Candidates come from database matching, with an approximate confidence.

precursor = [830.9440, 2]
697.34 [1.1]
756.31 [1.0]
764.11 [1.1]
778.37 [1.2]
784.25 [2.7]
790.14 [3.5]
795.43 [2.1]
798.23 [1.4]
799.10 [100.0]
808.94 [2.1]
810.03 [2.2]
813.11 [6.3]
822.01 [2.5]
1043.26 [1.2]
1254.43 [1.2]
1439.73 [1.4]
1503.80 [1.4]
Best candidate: [+229.1629]-LM[+15.9949]QC[+57.0215]VSSFSK[+229.1629]
Probability: 0.90
Chemical formula: C66[13C]8H123N15[15N]2O21S2
Theoretical neutral mass: 1659.8730 Da
Error: +0.3 ppm
Bonds covered: 3 of 9
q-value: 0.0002
Measured neutral mass: 1659.873 Da
Marked peaks:
y5+: 784.25
precursor-H2O++: 822.01
b4+: 778.37
y4+: 697.34

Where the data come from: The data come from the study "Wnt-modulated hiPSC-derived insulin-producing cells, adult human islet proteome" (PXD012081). Source species: Homo sapiens. Sample details: run type: fraction series; material: hiPSC-derived pancreatic endocrine cells and adult pancreatic islets (mixed in TMT pool); extract: basic pH reversed-phase peptide fraction. Cleaved with trypsin. Note that the data were acquired on Orbitrap Fusion with CID fragmentation. Fragment tolerance: 0.5 m/z.